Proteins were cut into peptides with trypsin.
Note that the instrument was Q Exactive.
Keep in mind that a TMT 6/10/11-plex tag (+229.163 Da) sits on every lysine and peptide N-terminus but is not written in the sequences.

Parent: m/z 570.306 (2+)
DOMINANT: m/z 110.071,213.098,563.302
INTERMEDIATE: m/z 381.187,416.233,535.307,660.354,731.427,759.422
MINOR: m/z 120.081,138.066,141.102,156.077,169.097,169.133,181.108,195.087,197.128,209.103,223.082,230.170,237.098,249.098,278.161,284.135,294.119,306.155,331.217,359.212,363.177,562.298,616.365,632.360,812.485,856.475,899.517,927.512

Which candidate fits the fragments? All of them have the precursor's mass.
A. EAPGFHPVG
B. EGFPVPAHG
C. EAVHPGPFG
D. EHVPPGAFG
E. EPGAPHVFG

B, which is EGFPVPAHG.

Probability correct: 99%
Marked peaks:
| m/z | ion |
|---|---|
| 110.071 | imm. H |
| 120.081 | imm. F |
| 141.102 | int(PA-CO) |
| 169.097 | int(PA) |
| 169.133 | int(PV-CO) |
| 181.108 | int(AH-CO) |
| 195.087 | y2-H2O |
| 197.128 | int(PV) |
| 209.103 | int(AH) |
| 213.098 | y2 |
| 230.170 | intact tag |
| 284.135 | y3 |
| 306.155 | int(PAH) |
| 331.217 | a1 |
| 359.212 | b1 |
| 363.177 | y4-H2O |
| 381.187 | y4 |
| 416.233 | b2 |
| 535.307 | a3 |
| 563.302 | b3 |
| 632.360 | a4 |
| 660.354 | b4 |
| 731.427 | a5 |
| 759.422 | b5 |
| 856.475 | b6 |
| 899.517 | a7 |
| 927.512 | b7 |